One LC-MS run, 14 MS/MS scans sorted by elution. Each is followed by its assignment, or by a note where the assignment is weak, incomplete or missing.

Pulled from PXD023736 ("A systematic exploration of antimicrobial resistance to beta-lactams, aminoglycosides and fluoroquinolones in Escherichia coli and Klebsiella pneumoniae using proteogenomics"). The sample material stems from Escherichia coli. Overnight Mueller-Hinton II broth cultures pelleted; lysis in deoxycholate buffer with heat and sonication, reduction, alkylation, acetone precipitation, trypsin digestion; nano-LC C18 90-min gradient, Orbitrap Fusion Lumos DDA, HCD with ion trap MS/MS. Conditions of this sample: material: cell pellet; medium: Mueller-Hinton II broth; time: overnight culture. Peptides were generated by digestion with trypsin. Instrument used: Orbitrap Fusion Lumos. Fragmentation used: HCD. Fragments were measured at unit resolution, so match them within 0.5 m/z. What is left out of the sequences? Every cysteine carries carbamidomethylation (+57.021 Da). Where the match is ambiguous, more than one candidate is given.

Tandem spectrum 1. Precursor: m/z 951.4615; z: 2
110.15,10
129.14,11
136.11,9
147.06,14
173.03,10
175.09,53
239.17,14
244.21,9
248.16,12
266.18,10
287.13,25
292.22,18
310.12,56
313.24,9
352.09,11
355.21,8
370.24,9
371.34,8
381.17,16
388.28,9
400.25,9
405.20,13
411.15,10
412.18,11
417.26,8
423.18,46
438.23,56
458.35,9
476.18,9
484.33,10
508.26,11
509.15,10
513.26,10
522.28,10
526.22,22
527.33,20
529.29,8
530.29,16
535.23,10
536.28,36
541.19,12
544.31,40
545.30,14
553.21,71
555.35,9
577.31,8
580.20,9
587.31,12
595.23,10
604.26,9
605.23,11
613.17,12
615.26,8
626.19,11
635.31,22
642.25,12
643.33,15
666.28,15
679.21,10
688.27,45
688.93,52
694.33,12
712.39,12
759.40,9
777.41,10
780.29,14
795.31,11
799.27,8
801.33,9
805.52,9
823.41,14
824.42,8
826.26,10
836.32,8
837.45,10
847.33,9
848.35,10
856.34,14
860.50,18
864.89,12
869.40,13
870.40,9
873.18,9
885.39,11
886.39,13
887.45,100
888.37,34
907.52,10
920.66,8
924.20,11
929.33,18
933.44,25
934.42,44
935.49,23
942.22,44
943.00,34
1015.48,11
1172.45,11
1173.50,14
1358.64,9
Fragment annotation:
y(1) 175.09
y(4) 544.31
y(12)^2 688.27
b(2) 173.03
b(3) 310.12
b(4) 411.15
b(5) 526.22
b(6) 613.17
b(7) 712.39
b(8) 799.27
y(2)-H2O 313.24
y(3)-H2O 412.18
b(3)-H2O 292.22
b(6)-H2O 595.23
b(7)-H2O 694.33
y(7) or b(9) 886.39
y(8) or b(10) 1015.48
p-H2O^2 942.22
imm H 110.15
y(4) M+1 545.30
Best hit: ATHTDSVSSEQVDNVRR with an M+1 precursor
Est. probability: 99%
Mods: none
Chemical formula: C75H125N27O31
Monoisotopic mass: 1899.9035 Da
Matched intensity: 24%

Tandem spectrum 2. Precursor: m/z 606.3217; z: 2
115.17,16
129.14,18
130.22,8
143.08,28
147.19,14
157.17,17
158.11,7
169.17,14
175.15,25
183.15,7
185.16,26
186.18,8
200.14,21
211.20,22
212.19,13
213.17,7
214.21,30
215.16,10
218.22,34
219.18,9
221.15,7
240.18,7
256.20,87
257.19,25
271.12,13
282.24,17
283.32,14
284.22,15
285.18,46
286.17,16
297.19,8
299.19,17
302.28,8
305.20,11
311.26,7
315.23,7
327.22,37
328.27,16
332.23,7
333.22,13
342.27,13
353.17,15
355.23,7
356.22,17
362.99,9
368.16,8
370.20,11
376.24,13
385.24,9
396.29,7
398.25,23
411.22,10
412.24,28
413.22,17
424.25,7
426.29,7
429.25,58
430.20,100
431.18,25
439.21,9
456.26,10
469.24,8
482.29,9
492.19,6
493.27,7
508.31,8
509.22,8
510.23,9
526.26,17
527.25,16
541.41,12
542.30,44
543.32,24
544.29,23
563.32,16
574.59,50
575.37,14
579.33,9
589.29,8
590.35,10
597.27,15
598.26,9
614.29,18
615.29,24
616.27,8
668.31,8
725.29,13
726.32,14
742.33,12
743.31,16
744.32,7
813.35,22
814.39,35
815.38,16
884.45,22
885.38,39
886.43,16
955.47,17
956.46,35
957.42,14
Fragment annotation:
y(1) 147.19
y(2) 218.22
y(3) 332.23
y(4) 429.25
y(5) 544.29
y(6) 615.29
y(7) 743.31
y(8) 814.39
y(9) 885.38
y(10) 956.46
b(2) 143.08
b(3) 256.20
b(4) 327.22
b(5) 398.25
b(6) 469.24
b(8) 668.31
y(1)-H2O 129.14
y(2)-H2O 200.14
y(3)-NH3 315.23
y(4)-H2O 411.22
y(4)-NH3 412.24
y(5)-H2O 526.26
y(7)-NH3 726.32
b(7)-H2O 579.33
a(2) 115.17
a(4) 299.19
a(5) 370.20
y(6) M+1 616.27
y(7) M+1 744.32
y(8) M+1 815.38
y(9) M+1 886.43
y(10) M+1 957.42
Best hit: AAIAAAQAN[+0.9840]PNAK
Est. probability: 80%
Not ruled out: AAIAAAQANPN[+0.9840]AK (confidence 15%)

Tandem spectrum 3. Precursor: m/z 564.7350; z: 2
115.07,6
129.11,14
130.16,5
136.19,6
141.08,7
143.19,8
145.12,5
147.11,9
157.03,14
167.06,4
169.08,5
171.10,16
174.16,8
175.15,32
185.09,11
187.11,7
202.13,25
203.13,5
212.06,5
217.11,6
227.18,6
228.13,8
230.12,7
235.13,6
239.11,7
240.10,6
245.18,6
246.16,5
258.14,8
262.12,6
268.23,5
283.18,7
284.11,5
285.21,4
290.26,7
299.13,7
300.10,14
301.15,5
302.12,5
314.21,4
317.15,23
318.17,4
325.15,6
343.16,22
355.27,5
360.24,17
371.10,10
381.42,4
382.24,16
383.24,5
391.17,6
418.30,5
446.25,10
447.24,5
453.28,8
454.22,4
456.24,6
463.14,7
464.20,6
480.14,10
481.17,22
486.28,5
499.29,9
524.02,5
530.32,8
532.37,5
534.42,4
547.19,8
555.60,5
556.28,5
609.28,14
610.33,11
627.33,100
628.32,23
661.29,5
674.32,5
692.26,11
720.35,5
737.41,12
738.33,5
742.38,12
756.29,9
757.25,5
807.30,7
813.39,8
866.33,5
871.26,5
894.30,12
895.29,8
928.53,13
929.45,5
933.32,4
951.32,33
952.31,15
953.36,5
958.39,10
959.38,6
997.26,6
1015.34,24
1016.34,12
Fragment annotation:
y(1) 175.15
y(2) 290.26
y(3) 480.14
y(4) 627.33
y(5) 756.29
y(6) 871.26
y(7) 958.39
y(8) 1015.34
b(2) 171.10
b(3) 258.14
y(1)-H2O 157.03
y(4)-H2O 609.28
b(4)-H2O 355.27
a(2) 143.19
a(3) 230.12
y(4) M+1 628.32
y(5) M+1 757.25
y(7) M+1 959.38
y(8) M+1 1016.34
Best hit: IGSDEM[+15.9949]W[+3.9949]DR
Est. probability: 90%
Mods: oxidation on M6 and oxidation to kynurenine on W7
Chemical formula: C45H69N13O19S
Monoisotopic mass: 1127.4553 Da
Matched intensity: 32%

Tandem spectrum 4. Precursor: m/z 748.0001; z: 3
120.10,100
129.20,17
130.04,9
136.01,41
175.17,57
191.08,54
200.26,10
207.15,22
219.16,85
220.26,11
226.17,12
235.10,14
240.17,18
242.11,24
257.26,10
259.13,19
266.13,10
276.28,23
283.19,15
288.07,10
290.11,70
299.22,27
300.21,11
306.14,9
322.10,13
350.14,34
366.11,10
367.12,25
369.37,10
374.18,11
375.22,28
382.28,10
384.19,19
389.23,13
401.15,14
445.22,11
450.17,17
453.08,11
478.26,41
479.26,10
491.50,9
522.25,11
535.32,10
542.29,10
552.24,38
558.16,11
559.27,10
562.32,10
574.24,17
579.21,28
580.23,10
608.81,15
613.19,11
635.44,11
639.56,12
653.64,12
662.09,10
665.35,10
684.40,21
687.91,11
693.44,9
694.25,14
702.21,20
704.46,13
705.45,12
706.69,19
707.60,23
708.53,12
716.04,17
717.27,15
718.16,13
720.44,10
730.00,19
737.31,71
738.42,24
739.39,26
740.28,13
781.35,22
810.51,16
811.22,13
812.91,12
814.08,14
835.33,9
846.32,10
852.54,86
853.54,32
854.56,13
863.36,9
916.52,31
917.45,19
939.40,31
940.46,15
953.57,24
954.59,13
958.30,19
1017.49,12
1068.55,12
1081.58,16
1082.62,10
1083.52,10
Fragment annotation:
y(1) 175.17
y(3) 389.23
y(4) 552.24
y(6) 737.31
y(7) 852.54
y(8) 939.40
y(9) 1068.55
y(11)^2 665.35
b(2) 219.16
b(4) 453.08
y(7)-NH3 835.33
a(2) 191.08
y(2) or b(3) 290.11
imm F 120.10
imm Y 136.01
y(6) M+1 738.42
y(7) M+1 853.54
y(8) M+1 940.46
Best hit: FAAYFQQGNM[+15.9949]ESN[+0.9840]GKYVDR
Est. probability: 95%
Mods: oxidation on M10 and deamidation on N13
Chemical formula: C98H140N26O33S
Monoisotopic mass: 2240.9797 Da
Matched intensity: 38%

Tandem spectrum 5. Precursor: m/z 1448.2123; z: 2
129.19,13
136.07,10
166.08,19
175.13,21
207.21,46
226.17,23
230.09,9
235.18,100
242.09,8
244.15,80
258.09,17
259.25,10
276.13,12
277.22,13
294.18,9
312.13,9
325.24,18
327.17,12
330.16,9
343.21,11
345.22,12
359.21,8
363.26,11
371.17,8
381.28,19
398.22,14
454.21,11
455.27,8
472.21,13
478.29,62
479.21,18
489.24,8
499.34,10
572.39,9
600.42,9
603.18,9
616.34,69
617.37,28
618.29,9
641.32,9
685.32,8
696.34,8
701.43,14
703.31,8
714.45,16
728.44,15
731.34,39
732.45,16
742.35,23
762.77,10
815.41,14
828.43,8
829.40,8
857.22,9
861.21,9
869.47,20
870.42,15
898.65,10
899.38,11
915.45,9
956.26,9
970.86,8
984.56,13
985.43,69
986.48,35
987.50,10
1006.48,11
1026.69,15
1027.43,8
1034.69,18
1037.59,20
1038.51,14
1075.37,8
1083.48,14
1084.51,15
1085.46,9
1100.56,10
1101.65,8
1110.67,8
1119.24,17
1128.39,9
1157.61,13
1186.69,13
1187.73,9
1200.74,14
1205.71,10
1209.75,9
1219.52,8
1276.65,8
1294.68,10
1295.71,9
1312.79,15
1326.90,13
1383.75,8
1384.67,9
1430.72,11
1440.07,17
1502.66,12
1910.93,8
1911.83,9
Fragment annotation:
y(2) 244.15
y(3) 381.28
y(4) 478.29
y(5) 641.32
y(6) 728.44
y(7) 815.41
y(9) 985.43
y(10) 1100.56
y(11) 1157.61
y(12) 1294.68
y(18)^2 1034.69
b(3) 343.21
b(4) 472.21
b(5) 600.42
b(7) 828.43
b(12) 1502.66
b(15)^2 898.65
b(16) 1910.93
b(21)^2 1209.75
y(1)-H2O 129.19
y(2)-H2O 226.17
y(3)-H2O 363.26
y(10)-NH3 1083.48
y(12)-H2O 1276.65
b(3)-H2O 325.24
b(4)-H2O 454.21
b(6)-NH3 696.34
a(5) 572.39
a(6) 685.32
imm Y 136.07
y(4) M+1 479.21
y(9) M+1 986.48
y(10) M+1 1101.65
y(12) M+1 1295.71
b(16) M+1 1911.83
Best hit: LTQEQLDNFRQEVHGN[+0.9840]GLSSYPHPK
Est. probability: 99%
Mods: deamidation on N16
Chemical formula: C126H191N37O42
Monoisotopic mass: 2894.3947 Da
Matched intensity: 38%

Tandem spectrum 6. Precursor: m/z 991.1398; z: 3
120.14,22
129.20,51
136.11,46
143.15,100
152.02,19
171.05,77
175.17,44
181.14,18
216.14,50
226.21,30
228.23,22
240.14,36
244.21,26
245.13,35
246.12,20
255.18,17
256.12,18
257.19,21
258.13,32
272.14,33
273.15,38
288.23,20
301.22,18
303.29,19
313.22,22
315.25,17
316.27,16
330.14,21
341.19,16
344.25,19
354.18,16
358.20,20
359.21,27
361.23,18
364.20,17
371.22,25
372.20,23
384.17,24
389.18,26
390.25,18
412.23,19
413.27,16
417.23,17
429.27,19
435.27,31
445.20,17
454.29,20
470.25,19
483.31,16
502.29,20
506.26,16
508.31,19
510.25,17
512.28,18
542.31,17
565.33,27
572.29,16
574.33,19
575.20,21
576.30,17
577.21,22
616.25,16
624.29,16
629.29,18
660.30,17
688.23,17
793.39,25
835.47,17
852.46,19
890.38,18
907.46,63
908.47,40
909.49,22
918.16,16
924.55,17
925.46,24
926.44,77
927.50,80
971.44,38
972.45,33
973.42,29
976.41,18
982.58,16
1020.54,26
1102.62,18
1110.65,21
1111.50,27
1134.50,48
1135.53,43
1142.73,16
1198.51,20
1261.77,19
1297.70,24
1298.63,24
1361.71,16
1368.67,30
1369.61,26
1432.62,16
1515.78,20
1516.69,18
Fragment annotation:
y(1) 175.17
y(2) 288.23
y(3) 435.27
y(4) 572.29
y(5) 629.29
y(5)^2 315.25
y(7)^2 429.27
y(8) 971.44
y(10) 1198.51
y(11) 1361.71
y(12) 1432.62
y(19)^2 1142.73
b(2) 171.05
b(3) 258.13
y(3)-H2O 417.23
b(3)-H2O 240.14
b(6)-H2O 512.28
a(2) 143.15
a(4) 358.20
a(6) 502.29
imm F 120.14
imm Y 136.11
Best hit: GLSQGSGVAFDNEKFAYNINNNGHM[+15.9949]LR with an M+2 precursor
Est. probability: 80%
Not ruled out: GLSQGSGVAFDN[+0.9840]EKFAYNINNNGHM[+15.9949]LR with an M+1 precursor (confidence 15%)

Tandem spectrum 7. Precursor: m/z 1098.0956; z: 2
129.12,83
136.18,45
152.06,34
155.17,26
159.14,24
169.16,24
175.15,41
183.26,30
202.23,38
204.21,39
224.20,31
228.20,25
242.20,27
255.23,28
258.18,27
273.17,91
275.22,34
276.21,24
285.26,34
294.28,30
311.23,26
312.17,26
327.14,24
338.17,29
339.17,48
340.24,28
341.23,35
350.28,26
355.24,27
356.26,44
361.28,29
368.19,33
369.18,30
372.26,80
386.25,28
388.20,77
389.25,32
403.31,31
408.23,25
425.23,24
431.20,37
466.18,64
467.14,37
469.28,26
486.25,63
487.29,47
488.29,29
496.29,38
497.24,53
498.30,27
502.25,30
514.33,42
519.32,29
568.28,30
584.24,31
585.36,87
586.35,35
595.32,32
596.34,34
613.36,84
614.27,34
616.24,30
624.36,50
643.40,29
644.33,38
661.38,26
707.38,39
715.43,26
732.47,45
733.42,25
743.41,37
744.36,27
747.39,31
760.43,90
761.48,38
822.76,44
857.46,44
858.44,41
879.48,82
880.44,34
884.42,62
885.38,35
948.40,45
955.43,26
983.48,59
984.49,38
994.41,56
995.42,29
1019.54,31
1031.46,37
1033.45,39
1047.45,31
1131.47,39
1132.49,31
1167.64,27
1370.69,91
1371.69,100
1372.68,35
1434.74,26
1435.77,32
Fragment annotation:
y(2) 204.21
y(3) 275.22
y(4) 388.20
y(6) 624.36
y(8) 884.42
y(15) 1434.74
b(2) 242.20
b(3) 356.26
b(5) 514.33
b(6) 613.36
b(7) 760.43
b(8) 857.46
y(1)-H2O 129.12
y(3)-NH3 258.18
y(5)-H2O 469.28
b(2)-H2O 224.20
b(3)-H2O 338.17
b(3)-NH3 339.17
b(4)-H2O 425.23
b(5)-H2O 496.29
b(5)-NH3 497.24
b(6)-H2O 595.32
b(6)-NH3 596.34
b(7)-NH3 743.41
b(6) M+1 614.27
b(7) M+1 761.48
y(8) M+1 885.38
Best hit: KLNSAVFPGGQGGPLM[+15.9949]HVIAGK with an M+1 precursor
Est. probability: 99%
Mods: oxidation on M16
Chemical formula: C98H160N28O27S
Monoisotopic mass: 2193.1728 Da
Matched intensity: 30%

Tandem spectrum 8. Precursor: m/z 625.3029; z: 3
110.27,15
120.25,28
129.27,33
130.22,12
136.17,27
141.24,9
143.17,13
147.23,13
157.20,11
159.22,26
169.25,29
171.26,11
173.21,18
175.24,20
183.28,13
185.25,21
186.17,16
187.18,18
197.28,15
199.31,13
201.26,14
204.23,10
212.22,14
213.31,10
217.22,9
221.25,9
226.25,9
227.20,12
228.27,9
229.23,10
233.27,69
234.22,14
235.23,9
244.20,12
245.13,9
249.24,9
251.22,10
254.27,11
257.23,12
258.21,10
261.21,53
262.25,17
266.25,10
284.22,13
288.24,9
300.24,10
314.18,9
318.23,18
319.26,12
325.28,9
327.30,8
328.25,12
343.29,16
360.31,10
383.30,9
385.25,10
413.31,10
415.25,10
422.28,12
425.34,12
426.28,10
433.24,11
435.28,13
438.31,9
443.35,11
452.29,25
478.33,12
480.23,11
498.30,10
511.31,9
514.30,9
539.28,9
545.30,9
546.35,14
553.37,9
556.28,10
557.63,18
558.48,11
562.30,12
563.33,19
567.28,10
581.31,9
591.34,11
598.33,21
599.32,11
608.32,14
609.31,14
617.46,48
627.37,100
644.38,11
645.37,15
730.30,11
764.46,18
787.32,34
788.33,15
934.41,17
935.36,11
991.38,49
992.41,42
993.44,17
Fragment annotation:
y(1) 147.23
y(4) 563.33
y(9)^2 553.37
y(11)^2 645.37
b(2) 143.17
b(8)^2 385.25
b(6)-H2O 567.28
Best hit: AADLVDALGQENNPEW[+3.9949]K
Est. probability: 35%
Not ruled out: anything else (confidence 65%)

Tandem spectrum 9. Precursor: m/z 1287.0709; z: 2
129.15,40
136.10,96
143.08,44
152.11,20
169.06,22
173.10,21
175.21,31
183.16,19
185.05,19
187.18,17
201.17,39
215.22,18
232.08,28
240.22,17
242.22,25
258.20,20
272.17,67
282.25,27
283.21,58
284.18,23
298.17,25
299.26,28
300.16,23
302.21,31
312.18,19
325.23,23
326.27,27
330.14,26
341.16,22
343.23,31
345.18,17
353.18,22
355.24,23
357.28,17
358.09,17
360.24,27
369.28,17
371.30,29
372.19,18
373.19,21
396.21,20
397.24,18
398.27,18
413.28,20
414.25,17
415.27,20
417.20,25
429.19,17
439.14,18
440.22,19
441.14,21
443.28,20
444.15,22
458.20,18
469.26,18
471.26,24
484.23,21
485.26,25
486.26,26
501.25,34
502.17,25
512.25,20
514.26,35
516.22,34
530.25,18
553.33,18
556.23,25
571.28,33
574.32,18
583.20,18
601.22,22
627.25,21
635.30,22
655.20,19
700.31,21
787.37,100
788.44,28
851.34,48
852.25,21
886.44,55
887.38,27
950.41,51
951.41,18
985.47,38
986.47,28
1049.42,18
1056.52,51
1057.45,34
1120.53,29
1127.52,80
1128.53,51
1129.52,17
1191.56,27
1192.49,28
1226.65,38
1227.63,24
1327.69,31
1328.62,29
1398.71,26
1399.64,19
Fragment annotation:
y(1) 175.21
y(2) 232.08
y(3) 360.24
y(5) 635.30
y(7) 851.34
y(9) 1049.42
y(10) 1120.53
y(11) 1191.56
b(2) 143.08
b(3) 272.17
b(4) 371.30
b(5) 486.26
b(6) 601.22
b(8) 787.37
b(4)-H2O 353.18
b(6)-H2O 583.20
a(5) 458.20
a(4) or y(3)-NH3 343.23
b(9) or y(8) 950.41
imm Y 136.10
b(8) M+1 788.44
y(7) M+1 852.25
Best hit: AAEVDDADYCATVAAVVSEQM[+15.9949]QGR with an M+1 precursor
Est. probability: 99%
Mods: oxidation on M21
Chemical formula: C104H166N30O42S2
Monoisotopic mass: 2571.1217 Da
Matched intensity: 29%

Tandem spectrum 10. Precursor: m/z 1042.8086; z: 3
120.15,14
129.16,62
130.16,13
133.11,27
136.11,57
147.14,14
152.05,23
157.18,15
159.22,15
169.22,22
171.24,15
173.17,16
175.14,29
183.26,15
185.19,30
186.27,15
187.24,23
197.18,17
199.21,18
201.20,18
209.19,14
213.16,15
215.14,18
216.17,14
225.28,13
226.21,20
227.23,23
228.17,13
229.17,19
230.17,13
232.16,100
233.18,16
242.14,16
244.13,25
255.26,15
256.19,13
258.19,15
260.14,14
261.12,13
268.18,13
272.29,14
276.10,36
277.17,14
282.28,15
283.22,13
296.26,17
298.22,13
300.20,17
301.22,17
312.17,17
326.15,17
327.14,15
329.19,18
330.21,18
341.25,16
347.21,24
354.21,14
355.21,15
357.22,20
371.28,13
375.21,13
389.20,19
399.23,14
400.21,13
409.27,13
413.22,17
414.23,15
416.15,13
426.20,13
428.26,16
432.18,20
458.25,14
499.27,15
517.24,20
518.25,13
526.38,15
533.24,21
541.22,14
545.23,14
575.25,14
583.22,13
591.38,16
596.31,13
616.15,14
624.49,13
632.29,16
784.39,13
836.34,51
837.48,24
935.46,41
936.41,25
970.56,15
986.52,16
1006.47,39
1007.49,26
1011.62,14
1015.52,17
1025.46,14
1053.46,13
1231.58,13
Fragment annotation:
y(1) 175.14
y(2) 232.16
y(3) 347.21
y(5) 533.24
y(6) 632.29
y(8) 836.34
y(9) 935.46
y(10) 1006.47
b(4) 432.18
b(5) 545.23
b(14)^2 784.39
y(2)-NH3 215.14
y(3)-H2O 329.19
y(4)-H2O 458.25
a(2) 129.16
b(2) or y(1)-H2O 157.18
imm F 120.15
imm Y 136.11
y(8) M+1 837.48
y(9) M+1 936.41
y(10) M+1 1007.49
Best hit: GVCDLADKYDALVM[+15.9949]VDDSHAVGFVGEN[+0.9840]GR
Est. probability: 98%
Mods: oxidation on M14 and deamidation on N27
Chemical formula: C132H204N36O48S2
Monoisotopic mass: 3125.4070 Da
Matched intensity: 33%

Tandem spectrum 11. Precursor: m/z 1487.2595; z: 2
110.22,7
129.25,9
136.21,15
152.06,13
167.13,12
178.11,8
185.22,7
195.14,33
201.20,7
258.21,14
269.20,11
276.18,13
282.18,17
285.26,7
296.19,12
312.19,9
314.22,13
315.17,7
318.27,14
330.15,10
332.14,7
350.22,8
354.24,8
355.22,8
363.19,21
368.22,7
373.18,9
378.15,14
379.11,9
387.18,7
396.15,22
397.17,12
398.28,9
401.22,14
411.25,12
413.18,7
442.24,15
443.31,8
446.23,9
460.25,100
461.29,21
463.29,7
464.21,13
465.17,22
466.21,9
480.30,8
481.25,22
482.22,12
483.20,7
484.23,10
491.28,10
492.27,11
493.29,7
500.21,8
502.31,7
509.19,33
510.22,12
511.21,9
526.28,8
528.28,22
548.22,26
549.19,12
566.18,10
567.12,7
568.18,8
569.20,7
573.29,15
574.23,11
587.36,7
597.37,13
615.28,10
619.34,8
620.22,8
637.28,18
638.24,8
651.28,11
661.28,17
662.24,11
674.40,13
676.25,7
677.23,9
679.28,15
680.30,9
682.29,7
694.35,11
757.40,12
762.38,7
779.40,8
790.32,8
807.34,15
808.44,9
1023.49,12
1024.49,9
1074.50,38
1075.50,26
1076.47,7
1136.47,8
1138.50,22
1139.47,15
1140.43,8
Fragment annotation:
y(2) 276.18
y(3) 363.19
y(4) 460.25
y(5) 573.29
y(6) 674.40
y(10) 1138.50
b(2) 195.14
b(3) 282.18
b(4) 396.15
b(5) 509.19
b(6) 637.28
b(7) 694.35
b(8) 807.34
b(10) 1023.49
b(11) 1136.47
y(4)-H2O 442.24
y(20)-H2O^2 1074.50
b(4)-H2O 378.15
b(5)-H2O 491.28
b(5)-NH3 492.27
b(6)-H2O 619.34
b(6)-NH3 620.22
b(7)-H2O 676.25
b(7)-NH3 677.23
b(8)-NH3 790.32
a(2) 167.13
a(4) 368.22
a(5) 481.25
a(8) 779.40
imm Y 136.21
y(4) M+1 461.29
b(5) M+1 510.22
b(6) M+1 638.24
b(8) M+1 808.44
y(10) M+1 1139.47
Best hit: GHSNIQGLTDLGLLSQSLPGYM[+15.9949]TLPSEK with an M+1 precursor
Est. probability: 98%
Mods: oxidation on M22
Chemical formula: C129H210N34O44S
Monoisotopic mass: 2971.4961 Da
Matched intensity: 47%

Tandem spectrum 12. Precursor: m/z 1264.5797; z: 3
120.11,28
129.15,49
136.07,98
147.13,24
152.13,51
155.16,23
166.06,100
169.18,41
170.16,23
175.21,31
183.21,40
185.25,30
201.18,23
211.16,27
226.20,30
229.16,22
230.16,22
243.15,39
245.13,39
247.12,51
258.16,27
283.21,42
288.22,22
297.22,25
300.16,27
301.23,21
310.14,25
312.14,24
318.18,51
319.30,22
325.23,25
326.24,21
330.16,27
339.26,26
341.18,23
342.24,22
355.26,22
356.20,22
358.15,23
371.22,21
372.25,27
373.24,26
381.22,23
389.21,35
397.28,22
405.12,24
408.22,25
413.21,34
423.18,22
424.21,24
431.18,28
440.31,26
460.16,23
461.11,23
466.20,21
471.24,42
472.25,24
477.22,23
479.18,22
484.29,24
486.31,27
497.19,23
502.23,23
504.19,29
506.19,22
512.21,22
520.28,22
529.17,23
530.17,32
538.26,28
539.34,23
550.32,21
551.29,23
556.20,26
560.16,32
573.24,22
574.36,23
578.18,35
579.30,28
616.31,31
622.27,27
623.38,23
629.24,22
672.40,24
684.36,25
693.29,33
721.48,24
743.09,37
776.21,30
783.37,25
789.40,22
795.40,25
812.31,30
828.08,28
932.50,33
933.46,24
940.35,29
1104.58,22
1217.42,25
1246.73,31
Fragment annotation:
y(1) 175.21
y(4) 551.29
y(5) 622.27
y(6) 812.31
y(7) 940.35
y(9) 1217.42
y(15)^2 932.50
b(2) 247.12
b(3) 318.18
b(4) 389.21
b(5) 504.19
y(6)-NH3 795.40
b(2)-H2O 229.16
b(3)-H2O 300.16
b(4)-H2O 371.22
b(5)-H2O 486.31
imm F 120.11
imm Y 136.07
Best hit: VM[+15.9949]AADYENQLDEFSLDAPIVAHENYQW[+3.9949]ANYVR
Est. probability: 40%
Not ruled out: anything else (confidence 60%)

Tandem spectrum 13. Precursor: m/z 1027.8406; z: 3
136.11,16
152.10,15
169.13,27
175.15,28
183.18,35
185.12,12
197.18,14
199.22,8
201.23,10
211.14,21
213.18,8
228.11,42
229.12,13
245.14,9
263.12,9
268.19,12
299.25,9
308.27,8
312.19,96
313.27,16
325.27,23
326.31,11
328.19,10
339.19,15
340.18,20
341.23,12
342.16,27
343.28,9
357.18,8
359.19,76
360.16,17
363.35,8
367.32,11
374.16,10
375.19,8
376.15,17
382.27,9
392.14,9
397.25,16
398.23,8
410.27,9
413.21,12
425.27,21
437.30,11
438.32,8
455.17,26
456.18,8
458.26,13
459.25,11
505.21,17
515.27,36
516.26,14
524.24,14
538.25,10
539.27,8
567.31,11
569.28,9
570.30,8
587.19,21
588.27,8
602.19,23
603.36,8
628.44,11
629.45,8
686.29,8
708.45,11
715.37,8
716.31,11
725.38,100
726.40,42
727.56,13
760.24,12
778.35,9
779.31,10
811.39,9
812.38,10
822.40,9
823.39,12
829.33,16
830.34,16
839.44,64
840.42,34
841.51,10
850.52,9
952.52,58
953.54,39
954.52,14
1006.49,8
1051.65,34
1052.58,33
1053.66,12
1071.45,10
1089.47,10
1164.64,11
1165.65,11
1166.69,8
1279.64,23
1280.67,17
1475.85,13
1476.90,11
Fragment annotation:
y(1) 175.15
y(3) 359.19
y(4) 458.26
y(5) 515.27
y(6) 628.44
y(7) 725.38
y(7)^2 363.35
y(8) 839.44
y(9) 952.52
y(10) 1051.65
y(11) 1164.64
y(12) 1279.64
y(14) 1475.85
b(2) 228.11
b(3) 325.27
b(5) 567.31
b(7) 829.33
b(9) 1089.47
y(2)-NH3 245.14
y(3)-NH3 342.16
y(8)-NH3 822.40
b(7)-H2O 811.39
b(9)-H2O 1071.45
a(4) 410.27
imm Y 136.11
y(3) M+1 360.16
y(5) M+1 516.26
y(7) M+1 726.40
y(8) M+1 840.42
y(9) M+1 953.54
y(12) M+1 1280.67
y(14) M+1 1476.90
Best hit: INPIEDM[+15.9949]PYDEN[+0.9840]GTPVDIVLNPLGVPSR
Est. probability: 75%
Not ruled out: INPIEDM[+15.9949]PYDENGTPVDIVLN[+0.9840]PLGVPSR (confidence 10%)

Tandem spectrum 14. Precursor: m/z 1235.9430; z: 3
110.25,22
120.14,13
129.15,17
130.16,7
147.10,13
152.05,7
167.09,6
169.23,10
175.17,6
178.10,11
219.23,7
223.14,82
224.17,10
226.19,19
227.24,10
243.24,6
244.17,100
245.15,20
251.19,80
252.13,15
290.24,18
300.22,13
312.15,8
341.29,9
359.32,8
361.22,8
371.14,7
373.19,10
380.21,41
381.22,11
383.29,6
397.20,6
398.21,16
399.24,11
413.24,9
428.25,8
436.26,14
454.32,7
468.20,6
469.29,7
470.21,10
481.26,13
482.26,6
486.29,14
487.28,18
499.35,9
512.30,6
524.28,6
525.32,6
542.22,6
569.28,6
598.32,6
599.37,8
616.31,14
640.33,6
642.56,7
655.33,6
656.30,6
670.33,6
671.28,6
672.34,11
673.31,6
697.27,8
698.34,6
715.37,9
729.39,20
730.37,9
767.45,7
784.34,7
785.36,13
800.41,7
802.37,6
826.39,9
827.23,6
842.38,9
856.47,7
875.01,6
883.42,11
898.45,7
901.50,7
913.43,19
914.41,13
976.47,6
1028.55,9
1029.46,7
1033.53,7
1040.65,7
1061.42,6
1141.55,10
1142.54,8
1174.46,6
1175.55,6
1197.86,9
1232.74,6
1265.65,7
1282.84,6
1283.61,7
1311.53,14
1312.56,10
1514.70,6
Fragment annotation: -
Best hit: none found